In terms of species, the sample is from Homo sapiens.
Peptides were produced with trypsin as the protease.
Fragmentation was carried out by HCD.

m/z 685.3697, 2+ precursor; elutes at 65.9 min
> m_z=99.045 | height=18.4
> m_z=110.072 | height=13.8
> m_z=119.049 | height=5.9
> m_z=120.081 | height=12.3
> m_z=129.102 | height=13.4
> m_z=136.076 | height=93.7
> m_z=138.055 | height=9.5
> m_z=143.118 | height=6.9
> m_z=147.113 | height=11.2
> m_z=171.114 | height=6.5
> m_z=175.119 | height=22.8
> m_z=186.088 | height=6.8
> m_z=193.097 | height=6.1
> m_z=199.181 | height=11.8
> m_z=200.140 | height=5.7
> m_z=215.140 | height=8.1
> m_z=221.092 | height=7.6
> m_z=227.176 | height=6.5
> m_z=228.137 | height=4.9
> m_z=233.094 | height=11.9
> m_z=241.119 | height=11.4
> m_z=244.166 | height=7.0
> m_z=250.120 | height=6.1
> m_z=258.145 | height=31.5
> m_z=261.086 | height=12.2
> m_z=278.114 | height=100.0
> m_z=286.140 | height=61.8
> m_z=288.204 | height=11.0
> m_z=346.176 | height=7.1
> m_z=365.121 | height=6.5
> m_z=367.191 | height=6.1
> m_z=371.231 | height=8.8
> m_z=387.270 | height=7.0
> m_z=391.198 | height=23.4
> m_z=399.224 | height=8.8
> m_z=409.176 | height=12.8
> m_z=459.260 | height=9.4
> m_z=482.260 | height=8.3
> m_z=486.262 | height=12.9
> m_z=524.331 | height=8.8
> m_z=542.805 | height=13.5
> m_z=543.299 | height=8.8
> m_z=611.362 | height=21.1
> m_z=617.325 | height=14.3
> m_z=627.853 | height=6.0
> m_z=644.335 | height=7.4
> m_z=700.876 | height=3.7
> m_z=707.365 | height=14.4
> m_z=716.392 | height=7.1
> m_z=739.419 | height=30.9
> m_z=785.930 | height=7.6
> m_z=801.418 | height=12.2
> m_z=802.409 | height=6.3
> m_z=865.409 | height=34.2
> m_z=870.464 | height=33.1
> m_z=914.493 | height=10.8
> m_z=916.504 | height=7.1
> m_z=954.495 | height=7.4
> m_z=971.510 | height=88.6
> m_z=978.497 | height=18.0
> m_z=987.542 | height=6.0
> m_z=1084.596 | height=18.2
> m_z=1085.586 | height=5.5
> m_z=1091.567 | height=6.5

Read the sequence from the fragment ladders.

Precursor neutral mass is 1368.725 Da (m/z 685.3697, charge state 2+).

Stepping through the y ions from the C-terminus, beginning from water plus a proton (19.018):
y1 175.119: +156.101 = R
y2 288.204: +113.085 = L/I
y3 387.270: +99.066 = V
y4 524.331: +137.061 = H
y5 611.362: +87.031 = S
y6 739.419: +128.057 = Q
y7 870.464: +131.045 = M
y8 971.510: +101.046 = T
y9 1084.596: +113.086 = L/I
Spacing between the final y ion and MH+: 285.14 = a gap, perhaps E + R, or V + W

For the b series, read from the N-terminus and start from a proton (1.007):
b ion 286.140: +285.133 = a gap, perhaps E + R, or V + W
b ion 399.224: +113.084 = L/I

So far the sequence reads [285.133 Da]LTMQSHVLR, with masses in place of the unread parts. Any L could be I.

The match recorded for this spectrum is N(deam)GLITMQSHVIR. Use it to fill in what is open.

- N(deam)GL: calculated 285.132, observed 285.133
The peptide's calculated mass is 1368.718 Da.

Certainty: very strong
Ion assignments:
m/z 971.510: y8
m/z 286.140: b3
m/z 870.464: y7
m/z 258.145: a3
m/z 739.419: y6
m/z 175.119: y1
m/z 611.362: y5
m/z 1084.596: y9
m/z 110.072: imm(H)
m/z 542.805: y9++
m/z 486.262: y8++
m/z 288.204: y2
m/z 459.260: int LITM
m/z 371.231: a4
m/z 399.224: b4
m/z 524.331: y4
m/z 482.260: b5-H2O
m/z 954.495: y8-NH3
m/z 387.270: y3
m/z 627.853: y11++